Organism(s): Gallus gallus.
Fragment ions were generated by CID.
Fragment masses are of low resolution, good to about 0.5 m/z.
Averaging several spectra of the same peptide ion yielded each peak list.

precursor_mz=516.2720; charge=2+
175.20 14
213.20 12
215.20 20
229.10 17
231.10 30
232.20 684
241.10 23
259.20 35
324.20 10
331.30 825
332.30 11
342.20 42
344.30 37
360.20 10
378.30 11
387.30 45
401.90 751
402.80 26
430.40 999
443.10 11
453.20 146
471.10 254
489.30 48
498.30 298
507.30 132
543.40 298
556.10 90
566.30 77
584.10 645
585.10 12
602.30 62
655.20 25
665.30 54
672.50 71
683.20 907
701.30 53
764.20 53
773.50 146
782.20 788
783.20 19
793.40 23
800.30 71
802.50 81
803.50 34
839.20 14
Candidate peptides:
* EETEIVVGR, probability 99%
Formula: C43H74N12O17; Intensity explained: 47%; Protein: Vitellogenin-2 (VTG2, P02845); Organism: Gallus gallus
Peaks accounted for: 175.20 (y1); 231.10 (a2); 232.20 (y2); 241.10 (b2-H2O); 259.20 (b2); 331.30 (y3); 342.20 (b3-H2O); 360.20 (b3); 387.30 (y7^2); 430.40 (y4); 471.10 (b4-H2O); 489.30 (b4); 507.30 (p-H2O^2); 543.40 (y5); 602.30 (b5); 672.50 (y6); 701.30 (b6); 773.50 (y7)